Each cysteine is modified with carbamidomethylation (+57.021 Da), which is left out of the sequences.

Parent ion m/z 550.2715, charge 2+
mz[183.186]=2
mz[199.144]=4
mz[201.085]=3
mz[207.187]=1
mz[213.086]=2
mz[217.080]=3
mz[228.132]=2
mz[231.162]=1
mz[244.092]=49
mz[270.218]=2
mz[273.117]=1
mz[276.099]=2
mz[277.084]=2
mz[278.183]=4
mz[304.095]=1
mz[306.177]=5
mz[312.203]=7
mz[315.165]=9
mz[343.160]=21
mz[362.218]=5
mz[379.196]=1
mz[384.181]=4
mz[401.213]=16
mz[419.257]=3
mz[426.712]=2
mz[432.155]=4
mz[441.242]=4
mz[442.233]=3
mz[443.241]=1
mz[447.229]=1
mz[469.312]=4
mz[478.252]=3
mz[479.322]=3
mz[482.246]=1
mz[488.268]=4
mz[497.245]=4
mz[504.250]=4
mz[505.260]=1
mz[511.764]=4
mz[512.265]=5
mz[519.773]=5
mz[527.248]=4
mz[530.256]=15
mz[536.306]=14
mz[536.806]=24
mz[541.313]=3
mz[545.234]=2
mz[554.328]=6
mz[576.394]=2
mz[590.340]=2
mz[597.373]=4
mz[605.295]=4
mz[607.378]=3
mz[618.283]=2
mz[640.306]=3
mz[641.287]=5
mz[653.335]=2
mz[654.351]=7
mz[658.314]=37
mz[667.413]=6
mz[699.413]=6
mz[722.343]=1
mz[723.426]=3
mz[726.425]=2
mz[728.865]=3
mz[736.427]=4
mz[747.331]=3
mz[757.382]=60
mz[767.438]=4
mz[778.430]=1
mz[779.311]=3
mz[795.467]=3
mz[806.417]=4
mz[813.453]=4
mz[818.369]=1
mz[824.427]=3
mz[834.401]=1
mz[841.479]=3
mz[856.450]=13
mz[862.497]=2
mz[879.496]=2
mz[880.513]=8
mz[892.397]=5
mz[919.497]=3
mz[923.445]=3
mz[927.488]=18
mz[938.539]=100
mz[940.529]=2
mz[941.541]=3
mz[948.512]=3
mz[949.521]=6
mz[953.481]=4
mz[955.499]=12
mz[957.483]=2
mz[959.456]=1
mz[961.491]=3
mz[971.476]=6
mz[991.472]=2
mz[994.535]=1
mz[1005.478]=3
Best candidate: [Carbamyl]-EAVVQEPER
Confidence in the match: confident, 99%
Other possibilities: nothing close
PTMs: carbamylation on the N-terminus; Chemical formula: C45H74N14O18; Calculated mass: 1098.5306 Da; Mass error: -1.9 ppm; Matched intensity: 38%; Backbone bonds with an ion: 6 of 8; Source protein: Probable ATP-dependent RNA helicase DDX27 (DDX27, Q96GQ7); Protein positions: 611-619; Measured neutral mass: 1098.528 Da; Stretches of unproven order: P7-R9
Fragment assignments: 401.213: y3, 530.256: y4, 658.314: y5, 757.382: y6, 379.196: y6²⁺, 856.450: y7, 927.488: y8, 244.092: b2, 343.160: b3, 442.233: b4, 640.306: y5-H2O, 641.287: y5-NH3, 315.165: a3

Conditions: Species sampled: Homo sapiens. Conditions of this sample: strain: BT-474; material: cultured breast cancer cells; extract: full proteome, hydrophilic strong anion exchange fractionation; fraction: 12. Proteolysis: trypsin. The peptide ions were fragmented by HCD.